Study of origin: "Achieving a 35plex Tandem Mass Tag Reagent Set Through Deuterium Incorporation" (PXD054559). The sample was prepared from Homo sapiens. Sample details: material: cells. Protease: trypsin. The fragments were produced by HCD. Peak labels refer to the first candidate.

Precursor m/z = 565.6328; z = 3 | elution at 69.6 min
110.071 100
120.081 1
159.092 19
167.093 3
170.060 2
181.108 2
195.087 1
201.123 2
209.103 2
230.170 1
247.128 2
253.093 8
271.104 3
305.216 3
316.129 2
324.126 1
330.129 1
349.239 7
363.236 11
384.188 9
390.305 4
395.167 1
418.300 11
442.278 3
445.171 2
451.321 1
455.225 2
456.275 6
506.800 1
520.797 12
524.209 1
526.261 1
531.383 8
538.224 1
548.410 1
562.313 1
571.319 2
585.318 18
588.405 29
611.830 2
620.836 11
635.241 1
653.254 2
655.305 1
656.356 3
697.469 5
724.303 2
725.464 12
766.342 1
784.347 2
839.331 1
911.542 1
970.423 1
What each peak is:
  247.128 y2
  384.188 y3
  455.225 y4
  526.261 y5
  655.305 y6
  784.347 y7
  970.423 y8
  418.300 b1
  531.383 b2
  588.405 b3
  725.464 b4
  363.236 b4²⁺
  911.542 b5
  456.275 b5²⁺
  520.797 b6²⁺
  585.318 b7²⁺
  620.836 b8²⁺
  656.356 b9²⁺
  766.342 y7-H2O
  611.830 b8-H2O²⁺
  390.305 a1
  697.469 a4
  167.093 int GH-CO
  181.108 int AH-CO
  195.087 int GH
  209.103 int AH
  253.093 int HD
  316.129 int WE
  330.129 int EEA
  395.167 int AAHD
  445.171 int WEE
  110.071 imm H
  159.092 imm W
  305.216 tag ion
Leading candidate: (+304.21)-LLGHWEEAAHDL - firm, 99%
Theoretical neutral mass: 1693.8749 Da; Explained intensity: 89%; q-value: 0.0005; Neutral mass: 1693.877 Da; Cleavage: one end was not made by the enzyme